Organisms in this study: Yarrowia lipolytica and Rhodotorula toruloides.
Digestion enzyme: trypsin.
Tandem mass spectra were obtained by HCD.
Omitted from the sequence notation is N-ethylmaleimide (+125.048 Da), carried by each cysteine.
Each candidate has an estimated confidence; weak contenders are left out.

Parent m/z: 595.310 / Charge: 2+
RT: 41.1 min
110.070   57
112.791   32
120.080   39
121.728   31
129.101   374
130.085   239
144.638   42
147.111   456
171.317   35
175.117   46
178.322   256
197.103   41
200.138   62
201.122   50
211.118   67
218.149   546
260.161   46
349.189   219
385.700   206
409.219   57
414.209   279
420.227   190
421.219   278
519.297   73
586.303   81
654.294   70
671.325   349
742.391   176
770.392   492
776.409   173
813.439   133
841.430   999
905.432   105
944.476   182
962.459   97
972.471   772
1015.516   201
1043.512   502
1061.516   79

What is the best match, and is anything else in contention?
ARADWAVAMAK
P(correct): 0.99

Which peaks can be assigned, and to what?
147.111 (y1), 218.149 (y2), 349.189 (y3), 420.227 (y4), 519.297 (y5), 776.409 (y7), 414.209 (b4), 671.325 (b6), 770.392 (b7), 385.700 (b7++), 841.430 (b8), 421.219 (b8++), 972.471 (b9), 1043.512 (b10), 129.101 (y1-H2O), 130.085 (y1-NH3), 200.138 (y2-H2O), 201.122 (y2-NH3), 211.118 (b2-NH3), 654.294 (b6-NH3), 813.439 (a8), 944.476 (a9), 1015.516 (a10), 586.303 (precursor-H2O++)